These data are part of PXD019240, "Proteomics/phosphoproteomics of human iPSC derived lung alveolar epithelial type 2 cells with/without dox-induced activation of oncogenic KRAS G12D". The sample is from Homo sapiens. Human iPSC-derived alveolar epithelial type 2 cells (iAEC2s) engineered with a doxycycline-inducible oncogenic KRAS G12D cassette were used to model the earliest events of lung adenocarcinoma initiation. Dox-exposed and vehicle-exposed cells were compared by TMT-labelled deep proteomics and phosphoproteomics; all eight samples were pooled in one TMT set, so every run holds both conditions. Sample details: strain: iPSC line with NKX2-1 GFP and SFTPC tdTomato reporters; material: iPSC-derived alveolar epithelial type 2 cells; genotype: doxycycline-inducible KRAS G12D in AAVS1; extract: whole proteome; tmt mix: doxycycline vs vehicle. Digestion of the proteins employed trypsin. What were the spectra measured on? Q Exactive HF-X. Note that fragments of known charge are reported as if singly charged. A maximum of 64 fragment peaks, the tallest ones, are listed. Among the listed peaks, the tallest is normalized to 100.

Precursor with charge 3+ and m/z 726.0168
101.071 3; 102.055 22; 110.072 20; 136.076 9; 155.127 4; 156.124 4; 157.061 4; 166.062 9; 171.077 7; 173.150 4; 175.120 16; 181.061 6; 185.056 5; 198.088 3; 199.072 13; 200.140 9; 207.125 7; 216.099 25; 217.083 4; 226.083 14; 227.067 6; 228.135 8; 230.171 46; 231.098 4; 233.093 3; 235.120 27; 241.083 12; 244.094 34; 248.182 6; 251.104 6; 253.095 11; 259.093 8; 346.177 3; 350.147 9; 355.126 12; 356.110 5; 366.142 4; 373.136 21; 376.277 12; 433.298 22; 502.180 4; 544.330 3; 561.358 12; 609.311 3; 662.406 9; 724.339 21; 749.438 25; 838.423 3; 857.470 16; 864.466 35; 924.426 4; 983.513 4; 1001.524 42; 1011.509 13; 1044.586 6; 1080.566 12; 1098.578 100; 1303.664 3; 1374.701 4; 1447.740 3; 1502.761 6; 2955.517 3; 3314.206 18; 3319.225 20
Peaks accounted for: 376.277 is y(1)+ +K[TMT6plex], 433.298 is y(2)+ +G, 561.358 is y(3)+ +Q, 662.406 is y(4)+ +T, 749.438 is y(5)+ +S, 864.466 is y(6)+ +D, 1001.524 is y(7)+ +H, 1098.578 is y(8)+ +P, 1447.740 is y(11)+ +YSV, 244.094 is b(2)+ +NE, 373.136 is b(3)+ +E, 502.180 is b(4)+ +E, 544.330 is y(3)-NH3+, 983.513 is y(7)-H2O+, 1080.566 is y(8)-H2O+, 226.083 is b(2)-H2O+, 227.067 is b(2)-NH3+, 355.126 is b(3)-H2O+, 356.110 is b(3)-NH3+, 216.099 is a(2)+, 200.140 is int(NI-CO), 207.125 is int(PH-CO), 228.135 is int(NI), 231.098 is int(EE-CO), 233.093 is int(YS-H2O), 235.120 is int(PH), 241.083 is int(EE-H2O), 251.104 is int(YS), 253.095 is int(HD), 259.093 is int(EE), 350.147 is int(PHD), 101.071 is Imm-Q, 102.055 is Imm-E, 110.072 is Imm-H, 136.076 is Imm-Y, 230.171 is intact tag
Top candidate: NEEENIYSVPHDSTQGK[TMT6plex]
Certainty: almost certain
PTMs: a TMT 6/10/11-plex tag on K17 | Formula: C89[13C]4H143N24[15N]O35 | Precursor mass error: +0.1 ppm | Intensity explained: 74% | Bond coverage: 12 of 16 | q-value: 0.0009 | Protein's organism: Homo sapiens | Neutral mass: 2175.029 Da